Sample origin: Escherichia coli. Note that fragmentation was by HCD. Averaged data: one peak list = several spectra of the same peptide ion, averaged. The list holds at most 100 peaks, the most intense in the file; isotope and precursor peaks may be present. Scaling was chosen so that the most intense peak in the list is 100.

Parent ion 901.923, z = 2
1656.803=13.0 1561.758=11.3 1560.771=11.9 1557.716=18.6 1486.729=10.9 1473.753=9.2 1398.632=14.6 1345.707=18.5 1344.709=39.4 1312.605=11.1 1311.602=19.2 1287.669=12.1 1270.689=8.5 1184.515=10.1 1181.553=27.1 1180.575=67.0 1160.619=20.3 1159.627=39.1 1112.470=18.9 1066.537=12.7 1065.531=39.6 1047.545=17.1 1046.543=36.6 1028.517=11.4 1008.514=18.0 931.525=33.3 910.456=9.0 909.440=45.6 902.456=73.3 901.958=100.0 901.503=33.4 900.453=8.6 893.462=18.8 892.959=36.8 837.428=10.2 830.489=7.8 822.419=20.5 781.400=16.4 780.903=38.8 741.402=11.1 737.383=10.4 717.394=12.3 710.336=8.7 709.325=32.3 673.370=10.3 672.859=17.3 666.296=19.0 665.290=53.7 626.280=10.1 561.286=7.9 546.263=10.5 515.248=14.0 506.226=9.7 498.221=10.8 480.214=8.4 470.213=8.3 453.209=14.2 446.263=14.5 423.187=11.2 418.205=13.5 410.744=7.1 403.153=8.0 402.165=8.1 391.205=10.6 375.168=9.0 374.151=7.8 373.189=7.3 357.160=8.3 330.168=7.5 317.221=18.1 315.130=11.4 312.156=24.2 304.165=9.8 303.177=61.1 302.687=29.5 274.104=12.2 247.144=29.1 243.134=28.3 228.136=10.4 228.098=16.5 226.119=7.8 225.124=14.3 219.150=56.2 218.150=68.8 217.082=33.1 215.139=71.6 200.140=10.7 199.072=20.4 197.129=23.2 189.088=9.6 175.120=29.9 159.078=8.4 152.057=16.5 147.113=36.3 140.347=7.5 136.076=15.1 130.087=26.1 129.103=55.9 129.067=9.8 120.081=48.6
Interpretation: VFGTSMN(deam)GVSIYQDGAR (0.99)
Calculated mass: 1801.8305 Da
Residues whose order the peaks leave open: V1-F2, G15-A16
Identified fragments:
mz,ion
175.120,y1 +R
303.177,y3 +GA
418.205,y4 +D
546.263,y5 +Q
709.325,y6 +Y
822.419,y7 +I
909.440,y8 +S
1008.514,y9 +V
1065.531,y10 +G
1180.575,y11 +N(deam)
1311.602,y12 +M
1398.632,y13 +S
247.144,b2 +VF
304.165,b3 +G
219.150,a2
120.081,immonium F
136.076,immonium Y
710.336,y6 isotope
910.456,y8 isotope
1066.537,y10 isotope
1312.605,y12 isotope